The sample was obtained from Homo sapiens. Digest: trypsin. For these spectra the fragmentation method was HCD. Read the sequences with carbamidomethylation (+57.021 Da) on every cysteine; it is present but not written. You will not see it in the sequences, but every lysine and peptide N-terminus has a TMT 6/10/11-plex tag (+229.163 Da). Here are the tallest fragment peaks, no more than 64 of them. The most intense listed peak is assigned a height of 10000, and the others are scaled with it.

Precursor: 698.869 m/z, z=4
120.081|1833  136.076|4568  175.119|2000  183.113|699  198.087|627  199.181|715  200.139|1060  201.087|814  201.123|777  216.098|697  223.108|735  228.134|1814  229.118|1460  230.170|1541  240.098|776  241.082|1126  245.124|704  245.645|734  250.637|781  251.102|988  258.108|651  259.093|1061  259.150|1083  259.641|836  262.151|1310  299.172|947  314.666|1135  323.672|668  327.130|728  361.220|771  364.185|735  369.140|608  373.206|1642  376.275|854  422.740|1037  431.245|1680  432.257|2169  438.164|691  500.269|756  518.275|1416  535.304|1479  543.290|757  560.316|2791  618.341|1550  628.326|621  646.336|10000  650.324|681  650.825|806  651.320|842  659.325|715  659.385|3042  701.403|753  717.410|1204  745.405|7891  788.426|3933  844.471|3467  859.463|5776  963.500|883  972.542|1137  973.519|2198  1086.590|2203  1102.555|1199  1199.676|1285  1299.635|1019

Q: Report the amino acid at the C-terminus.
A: That is arginine (R).

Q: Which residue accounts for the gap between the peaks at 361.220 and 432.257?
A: Gap of 71.037 observed, consistent with residue mass 71.037 for alanine (A).

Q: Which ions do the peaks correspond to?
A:
mz,ion
136.076,immonium Y
175.119,y1
198.087,internal SQ-H2O
200.139,internal QV-CO
201.087,internal AE
201.123,internal VE-CO
216.098,internal SQ
223.108,internal SY-CO
228.134,internal QV
229.118,internal VE
230.170,intact tag
240.098,internal EQ-H2O
241.082,internal EE-H2O
245.124,y2-NH3
251.102,internal SY
258.108,internal EQ
259.093,internal EE
262.151,y2
299.172,internal NIA
361.220,y3
364.185,internal SYL
431.245,b2
432.257,y4
500.269,b3-H2O
518.275,b3
543.290,y5-NH3
560.316,y5
618.341,a4
628.326,b4-H2O
646.336,b4
659.385,y6
717.410,a5
745.405,b5
788.426,y7
844.471,b6
859.463,y8
972.542,y9
973.519,b7
1086.590,y10
1102.555,b8
1199.676,y11
1299.635,b10-H2O

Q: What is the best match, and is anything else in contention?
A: SNSQVVEEQSYLLNIAEVQAVSR
Confidence in the match: 99%

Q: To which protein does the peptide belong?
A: E3 ubiquitin-protein ligase TRIM32 (TRIM32, Q13049), residues 216 to 238.

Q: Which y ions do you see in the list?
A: y1, y2, y3, y4, y5, y6, y7, y8, y9, y10 and y11.

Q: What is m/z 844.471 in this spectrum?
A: m/z 844.471: b6, the first 6 residues (SNSQVV), charge 1+.

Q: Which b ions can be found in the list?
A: b2, b3, b4, b5, b6, b7 and b8.